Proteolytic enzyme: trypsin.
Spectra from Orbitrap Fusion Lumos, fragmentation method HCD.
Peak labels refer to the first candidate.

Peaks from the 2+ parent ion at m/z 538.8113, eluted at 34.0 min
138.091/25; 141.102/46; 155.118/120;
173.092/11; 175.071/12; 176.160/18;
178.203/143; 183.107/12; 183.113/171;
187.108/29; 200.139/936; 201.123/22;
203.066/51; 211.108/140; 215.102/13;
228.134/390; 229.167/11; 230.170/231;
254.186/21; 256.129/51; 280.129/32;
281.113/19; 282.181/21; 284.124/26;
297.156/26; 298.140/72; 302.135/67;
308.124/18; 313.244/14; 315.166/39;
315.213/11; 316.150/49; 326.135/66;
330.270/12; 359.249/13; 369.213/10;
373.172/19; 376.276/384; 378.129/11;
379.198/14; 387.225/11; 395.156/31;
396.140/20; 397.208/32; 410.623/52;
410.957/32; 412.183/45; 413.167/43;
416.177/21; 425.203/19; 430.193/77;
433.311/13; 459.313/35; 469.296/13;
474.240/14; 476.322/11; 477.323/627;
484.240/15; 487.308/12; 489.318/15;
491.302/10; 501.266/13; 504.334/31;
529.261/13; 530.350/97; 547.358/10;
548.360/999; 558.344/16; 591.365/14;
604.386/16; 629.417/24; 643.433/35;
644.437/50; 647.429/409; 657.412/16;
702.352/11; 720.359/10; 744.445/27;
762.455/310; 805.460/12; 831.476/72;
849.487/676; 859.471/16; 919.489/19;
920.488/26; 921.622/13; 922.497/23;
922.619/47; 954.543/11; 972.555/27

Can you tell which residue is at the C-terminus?
It is lysine (K).

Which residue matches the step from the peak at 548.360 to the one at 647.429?
Spacing 99.069 -> valine (V), residue mass 99.068.

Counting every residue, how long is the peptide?
A total of 8 residues.

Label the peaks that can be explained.
| m/z | ion |
|---|---|
| 376.28 | y(1) |
| 477.32 | y(2) |
| 548.36 | y(3) |
| 647.43 | y(4) |
| 762.46 | y(5) |
| 849.49 | y(6) |
| 228.13 | b(2) |
| 315.17 | b(3) |
| 430.19 | b(4) |
| 529.26 | b(5) |
| 359.25 | y(1)-NH3 |
| 459.31 | y(2)-H2O |
| 530.35 | y(3)-H2O |
| 629.42 | y(4)-H2O |
| 315.21 | y(4)-H2O++ |
| 744.45 | y(5)-H2O |
| 831.48 | y(6)-H2O |
| 211.11 | b(2)-NH3 |
| 297.16 | b(3)-H2O |
| 298.14 | b(3)-NH3 |
| 412.18 | b(4)-H2O |
| 413.17 | b(4)-NH3 |
| 200.14 | a(2) |
| 501.27 | a(5) |
| 173.09 | internal-AT |
| 175.07 | internal-SD-CO |
| 183.11 | internal-LS-H2O |
| 187.11 | internal-DV-CO |
| 201.12 | internal-LS |
| 203.07 | internal-SD |
| 215.10 | internal-DV |
| 284.12 | internal-SDV-H2O |
| 302.14 | internal-SDV |
| 316.15 | internal-LSD |
| 373.17 | internal-SDVA |
| 230.17 | cleaved tag |

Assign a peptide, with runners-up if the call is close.
1. NLSDVATK[TMT6plex], confident

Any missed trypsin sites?
Zero missed sites.